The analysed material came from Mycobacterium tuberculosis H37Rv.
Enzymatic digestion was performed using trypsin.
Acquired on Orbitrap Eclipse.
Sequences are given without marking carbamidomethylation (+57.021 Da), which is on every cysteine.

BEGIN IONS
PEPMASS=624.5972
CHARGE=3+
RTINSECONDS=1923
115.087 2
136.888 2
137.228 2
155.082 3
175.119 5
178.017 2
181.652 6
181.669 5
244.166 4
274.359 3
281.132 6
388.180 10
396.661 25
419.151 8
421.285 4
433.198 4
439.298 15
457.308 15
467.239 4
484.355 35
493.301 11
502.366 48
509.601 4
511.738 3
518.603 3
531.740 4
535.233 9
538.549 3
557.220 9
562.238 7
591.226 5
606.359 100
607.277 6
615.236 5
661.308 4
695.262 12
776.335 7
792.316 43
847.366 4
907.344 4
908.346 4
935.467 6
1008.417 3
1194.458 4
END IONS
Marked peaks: y1 at 175.119 | y4 at 535.233 | y5 at 695.262 | y6 at 792.316 | y6 2+ at 396.661 | y7 at 907.344 | y10 at 1194.458 | b5-H2O at 433.198 | b6-NH3 at 562.238 | b6-H2O 2+ at 281.132 | b7-NH3 at 661.308 | b8-NH3 at 776.335 | b8-H2O 2+ at 388.180 | b9-NH3 at 847.366 | b11-H2O 2+ at 531.740 | y7 isotope at 908.346
Match: QAGGHQVDATDPCCAER
Chance of being right: 0.90
Not ruled out: -
Formula: C72H114N26O29S2 | Theoretical neutral mass: 1870.7686 Da | Share of listed intensity explained: 32% | Bonds covered: 6 of 16 | Order not fixed by the main ion series: Q1-V7, D8-T10, C14-E16